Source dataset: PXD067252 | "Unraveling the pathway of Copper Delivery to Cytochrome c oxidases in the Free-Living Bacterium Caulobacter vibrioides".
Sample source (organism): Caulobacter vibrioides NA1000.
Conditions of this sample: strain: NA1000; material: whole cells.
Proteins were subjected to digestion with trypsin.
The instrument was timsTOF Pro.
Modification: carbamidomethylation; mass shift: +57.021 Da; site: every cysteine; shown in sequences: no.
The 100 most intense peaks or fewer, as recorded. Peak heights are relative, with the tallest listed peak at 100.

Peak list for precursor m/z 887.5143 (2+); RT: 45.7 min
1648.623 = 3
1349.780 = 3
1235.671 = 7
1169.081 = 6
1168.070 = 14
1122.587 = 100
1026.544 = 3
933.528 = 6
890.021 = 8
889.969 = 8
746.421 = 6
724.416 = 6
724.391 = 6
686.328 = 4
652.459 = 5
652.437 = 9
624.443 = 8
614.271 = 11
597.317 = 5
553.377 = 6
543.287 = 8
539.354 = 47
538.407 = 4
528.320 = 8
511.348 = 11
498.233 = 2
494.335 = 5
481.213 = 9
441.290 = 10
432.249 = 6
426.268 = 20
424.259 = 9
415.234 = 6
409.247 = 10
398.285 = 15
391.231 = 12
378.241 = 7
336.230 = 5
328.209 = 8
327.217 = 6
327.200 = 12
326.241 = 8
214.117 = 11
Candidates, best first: {"VNLVLIPILSVDGHER": "probable"}
Modified residues: none
Theoretical neutral mass: 1773.0149 Da
Mass error: -0.5 ppm
Protein: Peptidase, M14 family (CCNA_00313, A0A0H3C5L8)
Species: Caulobacter vibrioides
Observed mass: 1773.014 Da
Assigned peaks:
m/z 498.233: y4
m/z 1122.587: y10
m/z 1235.671: y11
m/z 724.416: y13^2+
m/z 214.117: b2
m/z 327.200: b3
m/z 426.268: b4
m/z 539.354: b5
m/z 652.437: b6
m/z 481.213: y4-NH3
m/z 409.247: b4-NH3
m/z 624.443: a6
m/z 326.241: int LVL